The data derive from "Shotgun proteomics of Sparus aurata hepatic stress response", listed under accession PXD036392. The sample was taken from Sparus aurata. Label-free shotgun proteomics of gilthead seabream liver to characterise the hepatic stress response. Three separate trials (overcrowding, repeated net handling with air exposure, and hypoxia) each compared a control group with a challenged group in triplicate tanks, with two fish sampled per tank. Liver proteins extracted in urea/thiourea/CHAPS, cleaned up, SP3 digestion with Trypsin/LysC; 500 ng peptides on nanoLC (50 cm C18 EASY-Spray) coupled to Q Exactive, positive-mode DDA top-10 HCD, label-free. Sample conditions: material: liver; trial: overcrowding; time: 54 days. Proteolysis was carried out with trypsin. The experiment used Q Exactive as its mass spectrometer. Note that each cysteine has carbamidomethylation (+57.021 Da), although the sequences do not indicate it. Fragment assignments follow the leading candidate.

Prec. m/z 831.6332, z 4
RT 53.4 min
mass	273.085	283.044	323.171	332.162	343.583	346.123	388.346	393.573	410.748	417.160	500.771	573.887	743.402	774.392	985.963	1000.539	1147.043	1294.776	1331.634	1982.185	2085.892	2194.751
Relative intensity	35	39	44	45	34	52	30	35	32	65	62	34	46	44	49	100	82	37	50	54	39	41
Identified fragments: 1000.539 [y11]; 500.771 [y11^2]; 985.963 [y21^2]; 1147.043 [y24^2]; 346.123 [b3]; 417.160 [b4]; 743.402 [y8-18]; 323.171 [int. QPP]
Best candidate: [+42.0106]-SSEAETQQQPPQPAADEESPSSPAAAASAADKK
Match confidence: 0.60
Runners-up: something unlisted, 0.40
Observed mass: 3322.504 Da